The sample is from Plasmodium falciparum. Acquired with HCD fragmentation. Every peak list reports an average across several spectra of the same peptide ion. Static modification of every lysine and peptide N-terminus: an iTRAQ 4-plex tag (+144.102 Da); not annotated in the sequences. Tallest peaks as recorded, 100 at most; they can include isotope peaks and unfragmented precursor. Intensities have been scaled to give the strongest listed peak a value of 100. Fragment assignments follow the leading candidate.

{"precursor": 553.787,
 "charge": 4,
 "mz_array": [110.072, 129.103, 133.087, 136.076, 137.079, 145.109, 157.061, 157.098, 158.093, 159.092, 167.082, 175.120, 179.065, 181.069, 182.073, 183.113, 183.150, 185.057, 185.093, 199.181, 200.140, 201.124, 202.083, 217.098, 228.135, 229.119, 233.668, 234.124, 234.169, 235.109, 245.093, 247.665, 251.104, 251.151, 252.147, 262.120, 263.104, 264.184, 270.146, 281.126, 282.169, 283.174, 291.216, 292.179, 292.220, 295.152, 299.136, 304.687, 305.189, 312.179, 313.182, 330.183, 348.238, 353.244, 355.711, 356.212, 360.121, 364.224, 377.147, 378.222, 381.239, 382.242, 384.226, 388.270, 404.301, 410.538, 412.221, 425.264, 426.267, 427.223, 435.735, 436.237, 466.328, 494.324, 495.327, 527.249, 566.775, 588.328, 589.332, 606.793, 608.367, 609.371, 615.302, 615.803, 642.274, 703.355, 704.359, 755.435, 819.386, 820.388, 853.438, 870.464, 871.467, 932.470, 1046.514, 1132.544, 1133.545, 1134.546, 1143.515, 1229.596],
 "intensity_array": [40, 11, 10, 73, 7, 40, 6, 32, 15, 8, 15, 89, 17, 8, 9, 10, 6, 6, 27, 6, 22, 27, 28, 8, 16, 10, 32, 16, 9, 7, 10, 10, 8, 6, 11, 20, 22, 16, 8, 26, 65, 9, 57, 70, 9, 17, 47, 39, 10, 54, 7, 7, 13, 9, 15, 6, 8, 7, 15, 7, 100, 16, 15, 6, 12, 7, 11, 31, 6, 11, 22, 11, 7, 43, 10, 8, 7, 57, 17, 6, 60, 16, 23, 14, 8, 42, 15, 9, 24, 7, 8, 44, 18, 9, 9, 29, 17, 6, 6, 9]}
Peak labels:
mz,ion
175.12,y1 +R
312.18,y2 +H
425.26,y3 +I
588.33,y4 +Y
703.36,y5 +D
1132.54,y9
566.78,y9^2
1229.60,y10 +P
615.30,y10^2
410.54,y10^3
282.17,b1 +H
381.24,b2 +V
494.32,b3 +I
247.67,b3^2
608.37,b4 +N
304.69,b4^2
755.44,b5 +F
378.22,b5^2
870.46,b6 +D
435.74,b6^2
158.09,y1-NH3
295.15,y2-NH3
606.79,y10-NH3^2
853.44,b6-NH3
427.22,b6-NH3^2
353.24,a2
466.33,a3
157.10,int PS-CO
167.08,int PS-H2O
185.09,int PS
200.14,int IN-CO
201.12,int DL-CO
202.08,int SN
228.14,int IN
229.12,int DL
234.12,int NF-CO
235.11,int FD-CO
251.15,int IH
262.12,int NF
263.10,int FD
281.13,int PSN-H2O
299.14,int PSN
377.15,int NFD
412.22,int LPSN
527.25,int PSNID
642.27,int PSNIDD
110.07,immonium H
136.08,immonium Y
145.11,cleaved tag
137.08,immonium Y 13C
283.17,b1 13C
305.19,b4^2 13C
313.18,y2 13C
382.24,b2 13C
426.27,y3 13C
436.24,b6^2 13C
495.33,b3 13C
589.33,y4 13C
609.37,b4 13C
615.80,y10^2 13C
704.36,y5 13C
871.47,b6 13C
1133.55,y9 13C
1134.55,y9 13C2
Ranked matches:
* HVINFDLPSNIDDYIHR (99%)
PTMs: only the fixed ones; Formula: C97[13C]3H150N27[15N]O29; Theoretical neutral mass: 2211.1195 Da